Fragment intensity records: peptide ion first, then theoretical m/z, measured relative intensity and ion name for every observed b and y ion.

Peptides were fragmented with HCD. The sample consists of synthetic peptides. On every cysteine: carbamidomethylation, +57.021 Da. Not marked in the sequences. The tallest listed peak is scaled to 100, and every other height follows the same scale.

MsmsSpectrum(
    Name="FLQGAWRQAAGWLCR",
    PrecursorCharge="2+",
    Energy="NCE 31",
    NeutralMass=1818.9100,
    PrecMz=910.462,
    peakList={175.119: (100, "y1"), 261.160: (25, "b2"), 335.150: (17, "y2"), 389.218: (13, "b3"), 446.240: (12, "b4"), 448.234: (12, "y3"), 691.334: (24, "y5"), 716.357: (12, "y12++"), 762.372: (23, "y6"), 780.386: (21, "y13++"), 833.409: (32, "y7"), 859.457: (14, "b7"), 961.467: (44, "y8"), 1058.553: (19, "b9"), 1129.590: (21, "b10"), 1186.612: (24, "b11"), 1372.691: (23, "b12"), 1485.775: (20, "b13"), 1645.806: (18, "b14")}
)

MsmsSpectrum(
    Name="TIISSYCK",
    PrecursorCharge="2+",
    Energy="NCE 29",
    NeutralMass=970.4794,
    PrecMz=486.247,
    peakList={147.113: (8, "y1"), 215.139: (50, "b2"), 307.143: (13, "y2"), 328.223: (3, "b3"), 379.181: (4, "y6++"), 470.207: (5, "y3"), 557.239: (12, "y4"), 644.271: (43, "y5"), 757.355: (100, "y6"), 870.439: (2, "y7")}
)

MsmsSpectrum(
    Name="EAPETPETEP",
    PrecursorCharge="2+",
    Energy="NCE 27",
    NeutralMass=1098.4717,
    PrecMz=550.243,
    peakList={116.071: (100, "y1"), 201.087: (5, "b2"), 245.113: (4, "y2"), 346.161: (7, "y3"), 528.230: (8, "b5"), 572.256: (18, "y5"), 754.325: (5, "b7"), 855.373: (5, "b8"), 984.416: (19, "b9")}
)

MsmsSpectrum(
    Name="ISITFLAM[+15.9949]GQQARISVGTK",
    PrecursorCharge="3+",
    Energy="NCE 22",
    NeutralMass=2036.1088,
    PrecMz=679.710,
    peakList={147.113: (3, "y1"), 201.123: (15, "b2"), 314.207: (4, "b3"), 415.255: (8, "b4"), 544.315: (10, "y10++"), 562.324: (2, "b5"), 572.825: (8, "y11++"), 646.343: (23, "y12++"), 681.862: (55, "y13++"), 717.382: (2, "b13++"), 738.404: (53, "y14++"), 811.938: (72, "y15++"), 862.462: (100, "y16++"), 893.480: (3, "b8"), 919.004: (42, "y17++"), 962.520: (40, "y18++")}
)

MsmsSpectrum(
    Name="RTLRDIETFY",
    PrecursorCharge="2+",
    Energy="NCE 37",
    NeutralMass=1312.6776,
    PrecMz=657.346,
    peakList={182.081: (58, "y1"), 321.688: (100, "b5++"), 329.150: (23, "y2"), 371.240: (8, "b3"), 378.230: (6, "b6++"), 442.751: (32, "b7++"), 493.275: (12, "b8++"), 566.809: (13, "b9++"), 642.368: (5, "b5"), 1056.536: (5, "y8"), 1157.584: (13, "y9")}
)

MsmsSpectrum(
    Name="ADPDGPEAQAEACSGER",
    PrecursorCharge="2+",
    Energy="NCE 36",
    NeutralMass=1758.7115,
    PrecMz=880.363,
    peakList={175.119: (29, "y1"), 187.071: (10, "b2"), 284.124: (20, "b3"), 361.183: (10, "y3"), 448.215: (22, "y4"), 456.173: (12, "b5"), 608.246: (23, "y5"), 652.780: (9, "y12++"), 679.283: (65, "y6"), 787.331: (17, "y15++"), 808.325: (48, "y7"), 879.362: (100, "y8"), 1007.421: (73, "y9"), 1078.458: (75, "y10"), 1207.501: (22, "y11"), 1304.554: (46, "y12"), 1361.575: (47, "y13"), 1476.602: (21, "y14")}
)

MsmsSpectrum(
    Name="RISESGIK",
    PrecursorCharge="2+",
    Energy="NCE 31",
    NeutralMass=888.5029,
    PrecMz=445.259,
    peakList={147.113: (56, "y1"), 260.197: (3, "y2"), 287.153: (1, "b5++"), 317.218: (3, "y3"), 404.250: (11, "y4"), 486.267: (13, "b4"), 573.299: (7, "b5"), 620.325: (8, "y6"), 630.321: (100, "b6"), 733.409: (3, "y7"), 743.405: (41, "b7")}
)

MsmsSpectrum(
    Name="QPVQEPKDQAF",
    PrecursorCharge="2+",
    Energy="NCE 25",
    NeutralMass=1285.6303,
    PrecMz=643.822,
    peakList={166.086: (62, "y1"), 237.123: (29, "y2"), 325.187: (24, "b3"), 461.735: (12, "b8++"), 481.733: (13, "y8++"), 531.267: (11, "y9++"), 561.283: (13, "b10++"), 579.793: (10, "y10++"), 582.288: (5, "b5"), 608.304: (7, "y5"), 705.357: (100, "y6"), 834.399: (31, "y7"), 962.458: (12, "y8"), 1061.526: (17, "y9")}
)

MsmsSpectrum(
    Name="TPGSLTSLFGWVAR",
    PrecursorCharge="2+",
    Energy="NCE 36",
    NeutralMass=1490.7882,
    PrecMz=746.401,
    peakList={175.119: (17, "y1"), 199.108: (17, "b2"), 246.156: (8, "y2"), 256.129: (12, "b3"), 343.161: (16, "b4"), 345.224: (7, "y3"), 456.245: (8, "b5"), 531.304: (6, "y4"), 557.293: (2, "b6"), 588.325: (29, "y5"), 644.325: (1, "b7"), 695.878: (6, "y13++"), 735.394: (43, "y6"), 757.409: (1, "b8"), 848.478: (27, "y7"), 935.510: (69, "y8"), 961.499: (1, "b10"), 1036.557: (100, "y9"), 1149.641: (30, "y10"), 1236.674: (23, "y11"), 1293.695: (45, "y12"), 1390.748: (4, "y13")}
)

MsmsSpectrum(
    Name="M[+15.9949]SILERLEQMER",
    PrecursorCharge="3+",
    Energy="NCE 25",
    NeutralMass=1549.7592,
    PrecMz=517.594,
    peakList={175.119: (10, "y1"), 235.075: (14, "b2"), 348.159: (13, "b3"), 435.202: (3, "y3"), 481.248: (12, "y7++"), 494.760: (2, "b8++"), 545.769: (34, "y8++"), 563.261: (8, "y4"), 602.311: (100, "y9++"), 658.853: (55, "y10++"), 692.303: (3, "y5"), 702.369: (41, "y11++"), 805.387: (2, "y6")}
)

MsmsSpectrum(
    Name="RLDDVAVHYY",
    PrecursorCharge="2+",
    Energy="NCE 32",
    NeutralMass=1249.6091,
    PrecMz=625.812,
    peakList={182.081: (2, "y1"), 335.680: (2, "b6++"), 345.145: (12, "y2"), 385.214: (6, "b7++"), 385.219: (6, "b3"), 453.743: (43, "b8++"), 482.203: (12, "y3"), 500.246: (12, "b4"), 535.275: (6, "b9++"), 581.272: (1, "y4"), 599.315: (5, "b5"), 670.352: (29, "b6"), 751.377: (1, "y6"), 769.420: (100, "b7"), 906.479: (19, "b8")}
)

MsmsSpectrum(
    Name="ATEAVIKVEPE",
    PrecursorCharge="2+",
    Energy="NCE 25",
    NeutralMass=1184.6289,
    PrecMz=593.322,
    peakList={148.060: (3, "y1"), 173.092: (17, "b2"), 245.113: (100, "y2"), 301.163: (1, "y5++"), 302.135: (13, "b3"), 357.213: (3, "b7++"), 357.705: (1, "y6++"), 373.172: (24, "b4"), 374.156: (3, "y3"), 407.239: (1, "y7++"), 442.758: (1, "y8++"), 472.240: (16, "b5"), 507.279: (3, "y9++"), 519.795: (1, "b10++"), 557.803: (2, "y10++"), 585.324: (6, "b6"), 601.319: (16, "y5"), 713.419: (1, "b7"), 714.403: (36, "y6"), 812.488: (6, "b8"), 813.472: (20, "y7"), 884.509: (16, "y8"), 941.530: (34, "b9"), 1013.551: (9, "y9"), 1114.599: (1, "y10")}
)

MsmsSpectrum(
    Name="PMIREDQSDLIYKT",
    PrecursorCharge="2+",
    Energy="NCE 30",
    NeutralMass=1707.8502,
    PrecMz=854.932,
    peakList={120.066: (1, "y1"), 229.101: (4, "b2"), 248.160: (54, "y2"), 342.185: (1, "b3"), 411.224: (43, "y3"), 435.711: (2, "b7++"), 479.227: (2, "b8++"), 498.286: (4, "b4"), 524.308: (7, "y4"), 536.740: (100, "b9++"), 593.282: (70, "b10++"), 627.328: (3, "b5"), 637.392: (9, "y5"), 649.824: (16, "b11++"), 731.356: (5, "b12++"), 742.355: (20, "b6"), 752.419: (1, "y6"), 795.403: (7, "b13++"), 839.451: (1, "y7"), 870.414: (4, "b7"), 957.446: (4, "b8"), 967.509: (4, "y8"), 1072.473: (55, "b9"), 1185.557: (61, "b10"), 1211.579: (1, "y10"), 1298.641: (99, "b11"), 1461.704: (48, "b12")}
)